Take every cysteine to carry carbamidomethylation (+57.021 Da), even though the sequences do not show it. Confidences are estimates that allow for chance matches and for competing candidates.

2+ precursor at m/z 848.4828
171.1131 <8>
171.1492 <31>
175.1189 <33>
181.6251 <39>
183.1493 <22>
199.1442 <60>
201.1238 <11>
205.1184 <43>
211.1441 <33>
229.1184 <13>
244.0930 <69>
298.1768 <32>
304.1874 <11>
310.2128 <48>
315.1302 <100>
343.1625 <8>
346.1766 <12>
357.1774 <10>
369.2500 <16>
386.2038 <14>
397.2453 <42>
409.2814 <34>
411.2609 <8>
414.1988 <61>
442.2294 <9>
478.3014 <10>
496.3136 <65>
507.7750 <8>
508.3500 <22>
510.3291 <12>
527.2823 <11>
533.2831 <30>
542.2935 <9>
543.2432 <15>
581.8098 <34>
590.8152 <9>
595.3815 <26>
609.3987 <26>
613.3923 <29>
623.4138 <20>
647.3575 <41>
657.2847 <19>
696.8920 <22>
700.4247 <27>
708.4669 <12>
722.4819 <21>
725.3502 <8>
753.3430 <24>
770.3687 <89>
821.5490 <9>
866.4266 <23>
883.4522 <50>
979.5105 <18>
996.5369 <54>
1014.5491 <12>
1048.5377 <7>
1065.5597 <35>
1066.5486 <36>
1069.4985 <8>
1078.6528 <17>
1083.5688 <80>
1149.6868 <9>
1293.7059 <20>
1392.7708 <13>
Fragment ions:
* 205.12 = y2 +VS
* 304.19 = y3 +V
* 613.39 = y6 +PLV
* 700.42 = y7 +S
* 244.09 = b2 +DQ
* 315.13 = b3 +A
* 414.20 = b4 +V
* 543.24 = b5 +E
* 657.28 = b6 +N
* 770.37 = b7 +I
* 883.45 = b8 +L
* 996.54 = b9 +L
* 1083.57 = b10 +S
* 1293.71 = b12 +PL
* 1392.77 = b13 +V
* 595.38 = y6-18
* 753.34 = b7-17
* 866.43 = b8-17
* 979.51 = b9-17
* 1065.56 = b10-18
* 1066.55 = b10-17
* 386.20 = a4
* 171.11 = int AV
* 171.15 = int VV-28
* 183.15 = int PL-28
* 199.14 = int VV
* 201.12 = int LS
* 211.14 = int PL
* 229.12 = int VE
* 298.18 = int LSP
* 310.21 = int PLV
* 343.16 = int VEN
* 357.18 = int ENI
* 397.25 = int SPLV
* 409.28 = int PLVV
* 411.26 = int LLSP
* 508.35 = int PLVVV
Rank 1: DQAVENILLSPLVVVS - 99%
PTMs: none; Elemental formula: C76H130N18O25; Monoisotopic mass: 1694.9455 Da; Precursor error: +3.3 ppm; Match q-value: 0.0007; Species: Cricetulus griseus; Precursor neutral mass: 1694.951 Da; Peptide ends: one end was not made by the enzyme; Residues whose order the peaks leave open: D1-Q2, P11-L12, V15-S16

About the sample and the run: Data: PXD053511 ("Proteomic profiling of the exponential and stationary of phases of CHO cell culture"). Species sampled: Cricetulus griseus. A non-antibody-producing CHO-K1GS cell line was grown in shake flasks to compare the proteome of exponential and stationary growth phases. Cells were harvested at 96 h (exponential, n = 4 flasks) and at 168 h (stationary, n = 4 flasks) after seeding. Sample conditions: strain: CHO-K1GS (non-antibody producing); material: cell pellet; medium: CD FortiCHO with 4 mM L-glutamine; treatment: cycloheximide before harvest; dose: 100 µg/ml for 5 min; time: 96 h (exponential phase). Digested with trypsin. The spectra come from Orbitrap Eclipse, and fragmentation was by HCD.